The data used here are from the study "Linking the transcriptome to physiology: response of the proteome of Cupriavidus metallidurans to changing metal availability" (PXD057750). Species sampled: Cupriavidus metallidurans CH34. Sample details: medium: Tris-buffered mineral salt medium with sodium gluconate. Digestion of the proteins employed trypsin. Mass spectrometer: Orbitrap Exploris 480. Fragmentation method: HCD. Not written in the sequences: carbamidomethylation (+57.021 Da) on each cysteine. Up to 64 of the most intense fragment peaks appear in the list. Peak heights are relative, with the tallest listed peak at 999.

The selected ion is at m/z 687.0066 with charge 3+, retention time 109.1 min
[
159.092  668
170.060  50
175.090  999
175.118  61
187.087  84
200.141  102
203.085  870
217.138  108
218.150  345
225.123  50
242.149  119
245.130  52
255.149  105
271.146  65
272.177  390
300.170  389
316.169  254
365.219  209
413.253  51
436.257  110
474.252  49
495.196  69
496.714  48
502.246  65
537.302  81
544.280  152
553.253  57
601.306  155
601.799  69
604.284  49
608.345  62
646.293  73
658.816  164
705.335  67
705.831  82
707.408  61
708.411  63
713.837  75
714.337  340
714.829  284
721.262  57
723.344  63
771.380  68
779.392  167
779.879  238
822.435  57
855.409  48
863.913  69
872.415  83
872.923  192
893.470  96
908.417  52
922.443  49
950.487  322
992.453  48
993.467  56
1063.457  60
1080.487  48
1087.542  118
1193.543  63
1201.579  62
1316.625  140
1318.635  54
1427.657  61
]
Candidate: AMLWLQN[Deamidated]NHGADVATAFAK
Match confidence: leaning
Runners-up: AMLWLQNN[Deamidated]HGADVATAFAK (doubtful)
The doubt is over which residue is modified.
Precursor neutral mass: 2057.998 Da
Assignments (first sequence):
159.092,Imm-W
175.090,a2
200.141,y2-H2O
203.085,b2
217.138,internal ML-CO
218.150,y2
242.149,internal LQ
245.130,internal ML
272.177,internal LW-CO
300.170,internal LW
316.169,b3
365.219,y3
413.253,internal LWL
436.257,y4
474.252,a4
495.196,internal QN[Deamidated]NH
502.246,b4
537.302,y5
544.280,y11^2+
601.306,y12^2+
608.345,y6
658.816,y13^2+
707.408,y7
713.837,y14-H2O^2+
714.337,y14-NH3^2+
779.392,y15^2+
822.435,y8
863.913,y16-NH3^2+
872.415,y16^2+
893.470,y9
950.487,y10
1087.542,y11
1201.579,y12
1316.625,y13
1427.657,y14-NH3